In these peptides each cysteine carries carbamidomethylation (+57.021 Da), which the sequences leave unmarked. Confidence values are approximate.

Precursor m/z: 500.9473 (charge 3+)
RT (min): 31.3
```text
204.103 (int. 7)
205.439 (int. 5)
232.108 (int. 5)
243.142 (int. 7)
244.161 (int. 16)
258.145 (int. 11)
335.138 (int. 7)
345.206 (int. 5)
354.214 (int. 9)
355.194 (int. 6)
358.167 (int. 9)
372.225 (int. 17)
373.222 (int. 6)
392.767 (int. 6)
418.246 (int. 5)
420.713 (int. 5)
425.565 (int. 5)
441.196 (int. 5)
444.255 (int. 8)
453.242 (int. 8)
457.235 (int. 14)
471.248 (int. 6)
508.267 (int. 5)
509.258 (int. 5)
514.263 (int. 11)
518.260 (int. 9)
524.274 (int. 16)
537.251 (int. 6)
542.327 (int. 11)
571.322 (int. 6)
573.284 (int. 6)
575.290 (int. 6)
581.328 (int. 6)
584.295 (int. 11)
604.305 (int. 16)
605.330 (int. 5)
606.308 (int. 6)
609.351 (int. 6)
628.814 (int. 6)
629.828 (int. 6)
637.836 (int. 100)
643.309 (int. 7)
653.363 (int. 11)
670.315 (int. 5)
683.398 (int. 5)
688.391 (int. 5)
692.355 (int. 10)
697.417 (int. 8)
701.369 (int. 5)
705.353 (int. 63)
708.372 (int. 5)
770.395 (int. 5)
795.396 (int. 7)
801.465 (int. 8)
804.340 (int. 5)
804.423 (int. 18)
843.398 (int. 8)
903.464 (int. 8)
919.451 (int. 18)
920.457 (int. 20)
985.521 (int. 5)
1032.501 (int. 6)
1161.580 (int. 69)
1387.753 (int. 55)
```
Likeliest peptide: ILIGGKDVTTMQPK
Estimated confidence: 99%
Competing matches: none found
Modified residues: none
Molecular formula: C66H117N17O20S
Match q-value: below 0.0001
Precursor neutral mass: 1499.820 Da
Order taken from the database: T10-M11, P13-K14
Matched peaks: internal GGK 243.142, y2 244.161, y3-NH3 355.194, internal GGKD 358.167, y3 372.225, y9++ 524.274, y5 604.305, y12++ 637.836, b7 697.417, y6 705.353, y7 804.423, y8 919.451, y8 isotope 920.457, y11 1161.580, y13 1387.753

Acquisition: Cleaved with trypsin.